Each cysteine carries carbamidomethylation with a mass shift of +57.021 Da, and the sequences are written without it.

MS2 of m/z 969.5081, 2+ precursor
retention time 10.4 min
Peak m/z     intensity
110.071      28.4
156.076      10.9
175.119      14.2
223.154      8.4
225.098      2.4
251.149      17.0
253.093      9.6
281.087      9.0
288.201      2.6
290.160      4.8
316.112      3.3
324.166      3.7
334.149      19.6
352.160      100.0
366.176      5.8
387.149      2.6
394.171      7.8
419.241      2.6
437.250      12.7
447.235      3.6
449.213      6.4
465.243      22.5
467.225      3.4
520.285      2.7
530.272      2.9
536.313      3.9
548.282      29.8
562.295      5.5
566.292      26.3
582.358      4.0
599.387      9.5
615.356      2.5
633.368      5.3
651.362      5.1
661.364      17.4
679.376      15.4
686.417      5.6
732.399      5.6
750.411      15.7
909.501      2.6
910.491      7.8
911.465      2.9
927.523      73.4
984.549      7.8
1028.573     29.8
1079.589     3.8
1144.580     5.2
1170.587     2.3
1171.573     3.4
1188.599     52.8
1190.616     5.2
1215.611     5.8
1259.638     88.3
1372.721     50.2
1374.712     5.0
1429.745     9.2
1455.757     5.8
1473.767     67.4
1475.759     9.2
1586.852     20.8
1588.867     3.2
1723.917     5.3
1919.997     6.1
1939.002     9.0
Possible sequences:
* VDHLTLACTPGSSPTLLR - confident
Monoisotopic mass: 1937.0040 Da | Explained intensity: 84% | Bonds covered: 12 of 17 | Order taken from the database: V1-D2, P10-S12, P14-L16
Peak labels:
175.119,y(1)
288.201,y(2)
599.387,y(5)
686.417,y(6)
927.523,y(9)
1028.573,y(10)
1188.599,y(11)
1259.638,y(12)
1372.721,y(13)
1473.767,y(14)
1586.852,y(15)
1723.917,y(16)
352.160,b(3)
465.243,b(4)
566.292,b(5)
679.376,b(6)
750.411,b(7)
582.358,y(5)-NH3
910.491,y(9)-NH3
1170.587,y(11)-H2O
1171.573,y(11)-NH3
1455.757,y(14)-H2O
911.465,y(17)-NH3++
334.149,b(3)-H2O
447.235,b(4)-H2O
548.282,b(5)-H2O
661.364,b(6)-H2O
732.399,b(7)-H2O
324.166,a(3)
437.250,a(4)
223.154,int HL-CO
225.098,int DH-CO
251.149,int HL
253.093,int DH
366.176,int DHL
467.225,int DHLT
110.071,immonium H

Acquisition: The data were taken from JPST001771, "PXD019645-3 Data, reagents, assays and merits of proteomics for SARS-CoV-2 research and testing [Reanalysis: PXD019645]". Recorded for this sample: material: cells. For digestion, trypsin was used. The instrument used was Orbitrap Fusion Lumos.